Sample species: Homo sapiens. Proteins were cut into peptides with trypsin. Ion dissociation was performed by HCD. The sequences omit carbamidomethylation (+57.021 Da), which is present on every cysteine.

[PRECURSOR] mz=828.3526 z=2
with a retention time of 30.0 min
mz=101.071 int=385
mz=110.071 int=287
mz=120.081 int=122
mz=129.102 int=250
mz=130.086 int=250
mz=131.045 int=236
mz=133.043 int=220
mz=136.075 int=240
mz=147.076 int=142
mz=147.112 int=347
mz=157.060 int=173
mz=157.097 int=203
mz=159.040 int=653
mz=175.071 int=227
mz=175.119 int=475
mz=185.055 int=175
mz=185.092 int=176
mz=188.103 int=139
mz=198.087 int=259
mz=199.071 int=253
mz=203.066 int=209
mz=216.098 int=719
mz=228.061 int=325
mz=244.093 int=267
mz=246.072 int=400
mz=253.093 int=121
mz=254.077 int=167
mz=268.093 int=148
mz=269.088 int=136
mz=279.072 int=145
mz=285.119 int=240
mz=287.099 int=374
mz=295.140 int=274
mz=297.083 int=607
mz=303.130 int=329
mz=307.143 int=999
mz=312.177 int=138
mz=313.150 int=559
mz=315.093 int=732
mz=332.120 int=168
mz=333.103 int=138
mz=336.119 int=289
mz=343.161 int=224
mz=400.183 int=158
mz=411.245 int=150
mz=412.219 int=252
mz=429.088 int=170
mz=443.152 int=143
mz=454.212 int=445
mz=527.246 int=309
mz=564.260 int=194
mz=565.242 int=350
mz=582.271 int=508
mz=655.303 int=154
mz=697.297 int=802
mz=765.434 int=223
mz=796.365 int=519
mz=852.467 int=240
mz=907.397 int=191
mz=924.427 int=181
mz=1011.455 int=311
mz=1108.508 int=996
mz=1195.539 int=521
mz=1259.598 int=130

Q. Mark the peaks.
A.
ion	m/z
y2+	307.143
y9+	1108.508
y5+	697.297
b3-H2O+	315.093
internal-SQ	216.098
b1+	159.040
internal-QSP	313.150
y10+	1195.539
y6+	796.365
y4+	582.271
y3+	454.212
b2+	246.072
Q immonium	101.071
y4-NH3+	565.242
y1+	147.112
internal-SSQ	303.130
b2-H2O+	228.061
y8+	1011.455
internal-PSQVD	527.246
internal-QSP-H2O	295.140
internal-DQ	244.093
internal-SQ-H2O	198.087
internal-PSQV	412.219
y1-NH3+	130.086
y1-H2O+	129.102
internal-SSQ-H2O	285.119
a1+	131.045
internal-SS	175.071
internal-QVD	343.161
C(cam) immonium	133.043
internal-SP-CO	157.097
y4-H2O+	564.260
y7-NH3+	907.397
y7+	924.427
internal-SP	185.092
internal-SS-H2O	157.060
internal-SQSP	400.183
internal-PSQVDQ	655.303
b4-H2O+	443.152
internal-SS-CO	147.076
internal-SQ-CO	188.103
b3+	333.103
F immonium	120.081

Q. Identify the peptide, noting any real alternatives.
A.
* [+43.0058]-DSSQSPSQVDQFCK, probability 99%

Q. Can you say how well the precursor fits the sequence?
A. A theoretical m/z of 828.3519 puts the error at +0.8 ppm.

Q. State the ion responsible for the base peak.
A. The signal at m/z 307.143 is annotated y2+: the last 2 residues (CK), charge 1+.